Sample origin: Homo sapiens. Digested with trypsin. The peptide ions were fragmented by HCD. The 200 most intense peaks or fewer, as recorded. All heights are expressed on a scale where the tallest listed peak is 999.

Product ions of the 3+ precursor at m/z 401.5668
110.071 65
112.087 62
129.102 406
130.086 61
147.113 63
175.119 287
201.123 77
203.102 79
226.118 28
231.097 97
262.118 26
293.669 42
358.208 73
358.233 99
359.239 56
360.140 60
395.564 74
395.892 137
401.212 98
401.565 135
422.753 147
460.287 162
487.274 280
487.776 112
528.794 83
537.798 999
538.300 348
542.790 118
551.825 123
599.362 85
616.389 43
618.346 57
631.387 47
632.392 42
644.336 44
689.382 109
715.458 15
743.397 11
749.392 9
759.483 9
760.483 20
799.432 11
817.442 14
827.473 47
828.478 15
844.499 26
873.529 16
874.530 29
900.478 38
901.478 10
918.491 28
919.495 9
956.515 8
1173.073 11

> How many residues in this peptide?
Number of residues: 10.

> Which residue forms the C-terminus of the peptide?
Arginine, i.e. R.

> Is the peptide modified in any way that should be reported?
No modification to report.

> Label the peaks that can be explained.
* 175.119 = y1
* 616.389 = y5
* 715.458 = y6
* 358.233 = y6^2+
* 844.499 = y7
* 422.753 = y7^2+
* 487.274 = y8^2+
* 537.798 = y9^2+
* 599.362 = y5-NH3
* 827.473 = y7-NH3
* 956.515 = y8-NH3
* 528.794 = y9-H2O^2+
* 395.564 = p-H2O^3+
* 395.892 = p-NH3^3+
* 401.565 = p^3+
* 201.123 = int(VT)
* 203.102 = int(TE-CO)
* 231.097 = int(TE)
* 360.140 = int(TEE)
* 112.087 = imm(R-NH3)
* 487.776 = y8^2+ isotope
* 538.300 = y9^2+ isotope
* 828.478 = y7-NH3 isotope

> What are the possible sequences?
KTEEVTALRR [99%]

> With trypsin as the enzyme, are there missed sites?
Yes: after K1 and R9 (2 in all).

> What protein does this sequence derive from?
Kinesin-like protein KIF21A (KIF21A, Q7Z4S6), residues 826 to 835.

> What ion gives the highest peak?
m/z 537.798 is assigned as y9^2+, that is, the last 9 residues (TEEVTALRR), charge 2+.